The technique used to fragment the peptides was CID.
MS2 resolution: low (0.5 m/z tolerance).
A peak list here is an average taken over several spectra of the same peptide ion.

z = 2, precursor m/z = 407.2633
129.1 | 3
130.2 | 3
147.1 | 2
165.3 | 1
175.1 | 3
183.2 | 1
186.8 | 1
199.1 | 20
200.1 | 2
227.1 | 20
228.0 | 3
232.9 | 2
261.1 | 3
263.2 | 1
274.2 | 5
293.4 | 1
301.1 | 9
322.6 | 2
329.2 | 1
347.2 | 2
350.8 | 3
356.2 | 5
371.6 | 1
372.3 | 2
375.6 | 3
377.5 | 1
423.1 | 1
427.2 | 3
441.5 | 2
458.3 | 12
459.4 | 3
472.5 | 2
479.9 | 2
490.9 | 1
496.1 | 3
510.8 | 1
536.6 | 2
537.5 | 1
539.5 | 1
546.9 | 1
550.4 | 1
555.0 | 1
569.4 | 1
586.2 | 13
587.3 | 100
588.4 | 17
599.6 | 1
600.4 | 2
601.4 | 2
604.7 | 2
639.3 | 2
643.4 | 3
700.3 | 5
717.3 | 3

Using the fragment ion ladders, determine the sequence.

The neutral mass is 812.512 Da for the 2+ precursor at m/z 407.2633.

y series, C-terminal residue first, counted from water plus a proton (19.018):
y1 175.1: +156.1 = R
y2 274.2: +99.1 = V
y4 458.3: +184.1 = a gap that may be A + L/I, or P + S (this step gives no order)
y5 587.3: +129.0 = E
Mass difference, last y ion to MH+: 226.2 = a gap that may be E + P, or L/I + L/I (this step gives no order)

b series from the N-terminal end, starting value H+ (1.007):
b2 227.1: +226.1 = a gap that may be E + P, or L/I + L/I (this step gives no order)
b3 356.2: +129.1 = E
b4 427.2: +71.0 = A
What is left from the last b ion to MH+ less water: 368.3 = an unread stretch

From b 427.2, y 274.2 and the neutral mass: 113.1 = L/I

Sequence with mass gaps: <226.1>EALVR. Any L could be I.

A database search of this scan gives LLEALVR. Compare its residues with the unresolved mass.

Gap 226.1 -> LL (226.168)
Whole peptide: calculated 812.512 Da, measured 812.512.

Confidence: firm
Matched peaks: 175.1 -> y1 | 274.2 -> y2 | 458.3 -> y4 | 587.3 -> y5 | 350.8 -> y6^2 | 227.1 -> b2 | 356.2 -> b3 | 427.2 -> b4 | 199.1 -> a2 | 459.4 -> y4+i | 588.4 -> y5+i